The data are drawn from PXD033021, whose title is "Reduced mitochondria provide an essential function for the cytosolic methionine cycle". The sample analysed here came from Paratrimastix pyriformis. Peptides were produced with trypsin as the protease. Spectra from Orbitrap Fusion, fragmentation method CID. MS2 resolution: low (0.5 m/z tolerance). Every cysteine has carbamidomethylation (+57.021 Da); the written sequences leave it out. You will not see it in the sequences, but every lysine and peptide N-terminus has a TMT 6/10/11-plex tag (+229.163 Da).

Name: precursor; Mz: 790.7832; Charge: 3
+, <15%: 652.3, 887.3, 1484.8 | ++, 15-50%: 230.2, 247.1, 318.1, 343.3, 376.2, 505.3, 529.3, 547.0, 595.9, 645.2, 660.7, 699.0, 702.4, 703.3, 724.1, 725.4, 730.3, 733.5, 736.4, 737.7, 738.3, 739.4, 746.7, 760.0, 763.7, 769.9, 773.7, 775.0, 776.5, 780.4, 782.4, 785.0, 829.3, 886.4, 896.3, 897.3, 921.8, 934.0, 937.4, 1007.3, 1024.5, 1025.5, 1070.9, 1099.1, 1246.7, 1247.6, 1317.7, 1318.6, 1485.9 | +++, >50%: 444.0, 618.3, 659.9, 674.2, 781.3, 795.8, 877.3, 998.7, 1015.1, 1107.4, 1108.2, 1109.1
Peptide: LWKPSFEGADYIEK
Estimated confidence: 99%
Formula: C104[13C]12H175N20[15N]3O29; Monoisotopic mass: 2369.3240 Da; Precursor mass error: +1.6 ppm; Explained intensity: 42%; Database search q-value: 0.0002; Source protein: 4-hydroxyphenylacetate decarboxylase-activating enzyme fusion protein (PAPYR_2001, A0ABQ8UUK9); Protein's organism: Paratrimastix pyriformis; Precursor neutral mass: 2369.328 Da; Residues whose order the peaks leave open: P4-E7
Peak assignments:
* 343.3 = b1
* 376.2 = y1
* 444.0 = b3^2
* 505.3 = y2
* 529.3 = b2
* 618.3 = y3
* 674.2 = b7^2
* 702.4 = b8^2
* 738.3 = b9^2
* 781.3 = y4
* 782.4 = y4 iso1
* 785.0 = prec-18^3
* 795.8 = b10^2
* 877.3 = b11^2
* 886.4 = b3
* 896.3 = y5
* 921.8 = y12^2
* 934.0 = b12^2
* 1024.5 = y7
* 1025.5 = y7 iso1
* 1484.8 = y11